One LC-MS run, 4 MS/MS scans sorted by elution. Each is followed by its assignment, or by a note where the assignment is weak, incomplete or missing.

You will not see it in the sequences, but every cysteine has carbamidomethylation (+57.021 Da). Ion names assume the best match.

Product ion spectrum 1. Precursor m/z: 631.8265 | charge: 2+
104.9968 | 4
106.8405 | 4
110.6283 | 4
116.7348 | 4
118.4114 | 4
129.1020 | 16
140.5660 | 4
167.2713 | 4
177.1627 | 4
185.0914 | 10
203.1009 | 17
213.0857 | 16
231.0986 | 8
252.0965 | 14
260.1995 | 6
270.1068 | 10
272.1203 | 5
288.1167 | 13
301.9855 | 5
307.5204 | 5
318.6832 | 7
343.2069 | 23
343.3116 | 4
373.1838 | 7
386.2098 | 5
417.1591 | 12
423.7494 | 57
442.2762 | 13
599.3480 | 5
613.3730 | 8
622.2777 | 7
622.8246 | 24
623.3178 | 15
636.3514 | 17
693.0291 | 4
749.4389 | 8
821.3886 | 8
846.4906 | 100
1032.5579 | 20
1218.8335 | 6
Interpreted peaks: y3+ at 343.21 | y4+ at 442.28 | y6+ at 636.35 | y6++ at 318.68 | y7+ at 749.44 | y8+ at 846.49 | y8++ at 423.75 | y10+ at 1032.56 | b2+ at 231.10 | b3+ at 288.12 | b4+ at 417.16 | b8+ at 821.39 | b2-H2O+ at 213.09 | b3-H2O+ at 270.11 | a2+ at 203.10 | parent-H2O++ at 622.82 | parent-NH3++ at 623.32
Peptide candidates:
  (+42.01)-STGEPLGHVPAR - 99%
Calculated monoisotopic mass: 1261.6415 Da
Bond coverage: 7 of 11
Neutral mass: 1261.638 Da

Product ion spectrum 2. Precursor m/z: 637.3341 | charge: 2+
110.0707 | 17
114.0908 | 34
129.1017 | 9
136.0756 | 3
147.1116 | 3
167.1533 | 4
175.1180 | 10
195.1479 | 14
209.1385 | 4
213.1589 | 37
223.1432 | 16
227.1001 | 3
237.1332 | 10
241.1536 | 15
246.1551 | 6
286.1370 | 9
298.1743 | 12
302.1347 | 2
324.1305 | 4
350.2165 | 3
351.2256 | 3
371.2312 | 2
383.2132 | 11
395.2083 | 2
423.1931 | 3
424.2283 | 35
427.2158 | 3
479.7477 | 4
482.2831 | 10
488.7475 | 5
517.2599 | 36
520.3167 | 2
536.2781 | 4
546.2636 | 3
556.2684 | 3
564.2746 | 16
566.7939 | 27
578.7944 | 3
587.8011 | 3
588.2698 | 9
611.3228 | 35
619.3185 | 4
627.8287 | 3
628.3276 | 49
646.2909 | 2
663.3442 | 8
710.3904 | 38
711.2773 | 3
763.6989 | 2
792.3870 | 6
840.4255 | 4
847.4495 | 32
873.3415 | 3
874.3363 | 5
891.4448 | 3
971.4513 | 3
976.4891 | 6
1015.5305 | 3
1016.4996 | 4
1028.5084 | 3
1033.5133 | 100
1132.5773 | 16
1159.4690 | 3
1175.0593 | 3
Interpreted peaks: y1+ at 175.12 | y2+ at 246.16 | y3+ at 383.21 | y4+ at 482.28 | y5+ at 611.32 | y6+ at 710.39 | y7+ at 847.45 | y7++ at 424.23 | y8+ at 976.49 | y8++ at 488.75 | y9+ at 1033.51 | y9++ at 517.26 | y10+ at 1132.58 | y10++ at 566.79 | b2+ at 241.15 | b3+ at 298.17 | b4+ at 427.22 | b5+ at 564.27 | b6+ at 663.34 | b7+ at 792.39 | b8+ at 891.44 | b9+ at 1028.51 | y8-H2O++ at 479.75 | b2-H2O+ at 223.14 | b5-H2O+ at 546.26 | a1+ at 114.09 | a2+ at 213.16 | a5+ at 536.28 | parent-H2O++ at 628.33 | HV-CO internal at 209.14 | HV internal at 237.13 | VGE internal at 286.14 | GEH internal at 324.13 | VGEH internal at 423.19 | Imm-H at 110.07
Peptide candidates:
  (+42.01)-VVGEHVEVHAR - 99%
Calculated monoisotopic mass: 1272.6575 Da
Bond coverage: 10 of 10
Neutral mass: 1272.654 Da

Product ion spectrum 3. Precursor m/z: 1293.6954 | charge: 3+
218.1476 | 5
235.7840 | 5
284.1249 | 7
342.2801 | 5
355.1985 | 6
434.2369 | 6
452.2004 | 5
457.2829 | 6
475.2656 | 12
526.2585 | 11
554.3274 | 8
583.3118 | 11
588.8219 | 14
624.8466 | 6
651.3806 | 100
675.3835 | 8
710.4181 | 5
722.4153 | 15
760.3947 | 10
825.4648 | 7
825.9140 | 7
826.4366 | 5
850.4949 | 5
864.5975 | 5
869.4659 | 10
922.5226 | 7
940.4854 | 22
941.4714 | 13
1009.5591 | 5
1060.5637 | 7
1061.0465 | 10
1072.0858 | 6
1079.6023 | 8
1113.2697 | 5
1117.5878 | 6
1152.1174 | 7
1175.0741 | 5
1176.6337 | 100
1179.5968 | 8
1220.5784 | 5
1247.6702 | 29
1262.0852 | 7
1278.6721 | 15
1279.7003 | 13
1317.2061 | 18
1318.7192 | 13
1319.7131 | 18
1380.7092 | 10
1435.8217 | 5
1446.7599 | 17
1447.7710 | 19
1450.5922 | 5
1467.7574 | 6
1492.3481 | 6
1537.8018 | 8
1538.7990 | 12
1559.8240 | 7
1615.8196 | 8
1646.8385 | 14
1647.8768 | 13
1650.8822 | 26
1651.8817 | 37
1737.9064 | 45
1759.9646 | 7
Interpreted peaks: y2+ at 218.15 | y5+ at 457.28 | y6+ at 554.33 | y7+ at 651.38 | y8+ at 722.42 | y9+ at 850.49 | y12+ at 1079.60 | y13+ at 1176.63 | y13++ at 588.82 | y14+ at 1247.67 | y15+ at 1318.72 | y16+ at 1446.76 | y17+ at 1559.82 | y19+ at 1759.96 | b3+ at 475.27 | b7+ at 825.46 | b8+ at 940.49 | b11+ at 1179.60 | b12+ at 1278.67 | b15+ at 1537.80 | b16+ at 1650.88 | b17+ at 1737.91 | b17++ at 869.47 | b21++ at 1060.56 | b15-H2O++ at 760.39 | b23-NH3++ at 1152.12 | DPA internal at 284.12 | PPPAA internal at 434.24 | PASAQA internal at 526.26 | y15+ 13C at 1319.71 | y16+ 13C at 1447.77 | b15+ 13C at 1538.80 | b16+ 13C at 1651.88
Peptide candidates:
  (+42.01)-YRLPPGVDPAAVTSALSPEGVLSIQAAPASAQAPPPAAAK - 99%
Calculated monoisotopic mass: 3878.0578 Da
Bond coverage: 21 of 39
Neutral mass: 3878.064 Da

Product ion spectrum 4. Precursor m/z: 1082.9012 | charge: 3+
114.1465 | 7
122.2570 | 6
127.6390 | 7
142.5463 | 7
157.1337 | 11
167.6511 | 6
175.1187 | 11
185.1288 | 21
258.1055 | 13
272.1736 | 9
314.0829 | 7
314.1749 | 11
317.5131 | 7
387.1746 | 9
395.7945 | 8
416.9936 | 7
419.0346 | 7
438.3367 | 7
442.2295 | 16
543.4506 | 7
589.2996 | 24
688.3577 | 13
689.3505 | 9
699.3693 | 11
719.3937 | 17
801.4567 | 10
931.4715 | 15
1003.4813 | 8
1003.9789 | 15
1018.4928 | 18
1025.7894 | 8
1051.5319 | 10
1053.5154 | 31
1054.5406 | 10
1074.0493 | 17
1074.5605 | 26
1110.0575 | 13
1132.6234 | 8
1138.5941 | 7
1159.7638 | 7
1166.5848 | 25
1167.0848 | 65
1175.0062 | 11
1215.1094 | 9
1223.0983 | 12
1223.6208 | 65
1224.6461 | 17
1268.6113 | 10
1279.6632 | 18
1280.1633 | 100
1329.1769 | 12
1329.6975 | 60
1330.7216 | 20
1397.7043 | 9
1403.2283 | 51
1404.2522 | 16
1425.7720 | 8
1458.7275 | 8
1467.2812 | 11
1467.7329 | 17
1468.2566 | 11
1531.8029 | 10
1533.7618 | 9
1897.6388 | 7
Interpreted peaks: y1+ at 175.12 | y2+ at 272.17 | y6+ at 719.39 | y8+ at 931.47 | y9+ at 1018.49 | y17++ at 1003.48 | y20++ at 1167.08 | y21++ at 1223.62 | y22++ at 1280.16 | y23++ at 1329.70 | y24++ at 1403.23 | y25++ at 1467.28 | y26++ at 1531.80 | b2+ at 185.13 | b3+ at 314.17 | b4+ at 442.23 | b5+ at 589.30 | b6+ at 688.36 | b7+ at 801.46 | y21-NH3++ at 1215.11 | y25-NH3++ at 1458.73 | a2+ at 157.13 | y17++ 13C at 1003.98
Peptide candidates:
  LAEQFVLLN(+0.98)LVYETTDKHLSPDGQYVPR - 80%
  LAEQFVLLNLVYETTDKHLSPDGQ(+0.98)YVPR - 10%
The peaks do not settle the modification site.
Neutral mass: 3245.682 Da

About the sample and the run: Species of origin: Homo sapiens. Proteins were cut into peptides with trypsin. Method used for fragmentation: HCD.